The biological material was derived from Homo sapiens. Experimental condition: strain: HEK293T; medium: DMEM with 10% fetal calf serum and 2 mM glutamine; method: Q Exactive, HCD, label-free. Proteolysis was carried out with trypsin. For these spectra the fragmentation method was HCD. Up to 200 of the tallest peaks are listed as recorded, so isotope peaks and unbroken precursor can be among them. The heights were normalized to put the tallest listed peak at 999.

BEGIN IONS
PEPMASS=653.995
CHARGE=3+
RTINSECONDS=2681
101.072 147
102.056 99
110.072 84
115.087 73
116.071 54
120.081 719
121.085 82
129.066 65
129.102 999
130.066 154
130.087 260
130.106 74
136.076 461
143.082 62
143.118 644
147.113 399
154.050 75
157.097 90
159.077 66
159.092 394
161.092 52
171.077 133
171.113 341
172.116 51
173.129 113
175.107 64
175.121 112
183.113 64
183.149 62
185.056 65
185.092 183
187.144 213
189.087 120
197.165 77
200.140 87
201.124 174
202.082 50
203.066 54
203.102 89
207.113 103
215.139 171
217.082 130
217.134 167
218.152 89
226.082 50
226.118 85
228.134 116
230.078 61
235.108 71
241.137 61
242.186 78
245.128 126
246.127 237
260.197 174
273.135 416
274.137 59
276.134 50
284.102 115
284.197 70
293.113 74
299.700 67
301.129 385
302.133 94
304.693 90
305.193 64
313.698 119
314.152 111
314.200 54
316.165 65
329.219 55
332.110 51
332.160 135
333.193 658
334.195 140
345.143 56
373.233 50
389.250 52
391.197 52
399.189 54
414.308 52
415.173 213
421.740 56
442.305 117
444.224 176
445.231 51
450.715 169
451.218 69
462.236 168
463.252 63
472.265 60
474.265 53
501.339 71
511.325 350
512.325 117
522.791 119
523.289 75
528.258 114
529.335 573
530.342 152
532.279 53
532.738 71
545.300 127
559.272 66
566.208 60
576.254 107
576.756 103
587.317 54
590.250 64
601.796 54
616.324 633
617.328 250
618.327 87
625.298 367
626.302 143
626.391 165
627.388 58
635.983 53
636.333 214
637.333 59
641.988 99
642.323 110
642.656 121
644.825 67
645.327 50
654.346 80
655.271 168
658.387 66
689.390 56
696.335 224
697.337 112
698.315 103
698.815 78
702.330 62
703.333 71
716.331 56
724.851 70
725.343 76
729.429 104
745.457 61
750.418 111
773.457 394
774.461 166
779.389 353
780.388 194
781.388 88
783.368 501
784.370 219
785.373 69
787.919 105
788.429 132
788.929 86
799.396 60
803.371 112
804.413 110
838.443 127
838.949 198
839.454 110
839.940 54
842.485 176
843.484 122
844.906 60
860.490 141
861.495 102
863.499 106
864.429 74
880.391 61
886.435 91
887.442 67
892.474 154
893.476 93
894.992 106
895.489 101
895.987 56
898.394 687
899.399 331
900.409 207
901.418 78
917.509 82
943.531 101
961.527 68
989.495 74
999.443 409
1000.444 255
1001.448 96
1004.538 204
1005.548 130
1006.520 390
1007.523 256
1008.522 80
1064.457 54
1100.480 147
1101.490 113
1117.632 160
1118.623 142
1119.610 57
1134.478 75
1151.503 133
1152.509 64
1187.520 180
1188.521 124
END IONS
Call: KISLSPFSTTDSAYEWK (confidence 0.99)
Elemental formula: C90H134N20O29 | Matched intensity: 51% | Bonds covered: 15 of 16 | Protein's organism: Homo sapiens | Neutral mass: 1958.963 Da | Stretches of unproven order: K1-I2
What each peak is:
mz,ion
102.056,immonium E
120.081,immonium F
121.085,immonium F M+1
129.102,y1-H2O+
130.087,y1-NH3+
130.106,y1-H2O+ M+1
136.076,immonium Y
147.113,y1+
157.097,internal-SP-CO
159.077,internal-SA
159.092,immonium W
161.092,internal-ST-CO
171.077,internal-ST-H2O
173.129,internal-IS-CO
175.107,internal-TT-CO
183.113,internal-IS-H2O
185.056,internal-DS-H2O
185.092,internal-SP
189.087,internal-ST
201.124,internal-IS
203.066,internal-DS
203.102,internal-TT
207.113,internal-FS-CO
217.082,internal-TD
217.134,internal-PF-CO
235.108,internal-FS
242.186,b2+
245.128,internal-PF
293.113,internal-YE
304.693,b6-H2O++
305.193,b6-H2O++ M+1
313.698,b6++
314.152,internal-SPF-H2O
314.200,b6++ M+1
316.165,y2-NH3+
329.219,b3+
332.160,internal-SPF
333.193,y2+
334.195,y2+ M+1
414.308,a4+
421.740,b8-H2O++
442.305,b4+
444.224,y3-H2O+
445.231,y3-H2O+ M+1
462.236,y3+
472.265,b9-H2O++
501.339,a5+
511.325,b5-H2O+
512.325,b5-H2O+ M+1
522.791,b10-H2O++
523.289,b10-H2O++ M+1
529.335,b5+
530.342,b5+ M+1
625.298,y4+
626.302,y4+ M+1
626.391,b6+
627.388,b6+ M+1
696.335,y5+
697.337,y5+ M+1
716.331,y12++
745.457,a7+
773.457,b7+
774.461,b7+ M+1
783.368,y6+
784.370,y6+ M+1
785.373,y6+ M+2
842.485,b8-H2O+
843.484,b8-H2O+ M+1
860.490,b8+
861.495,b8+ M+1
880.391,y7-H2O+
898.394,y7+
899.399,y7+ M+1
900.409,y7+ M+2
901.418,y7+ M+3
943.531,b9-H2O+
961.527,b9+
999.443,y8+
1000.444,y8+ M+1
1001.448,y8+ M+2
1187.520,y10+
1188.521,y10+ M+1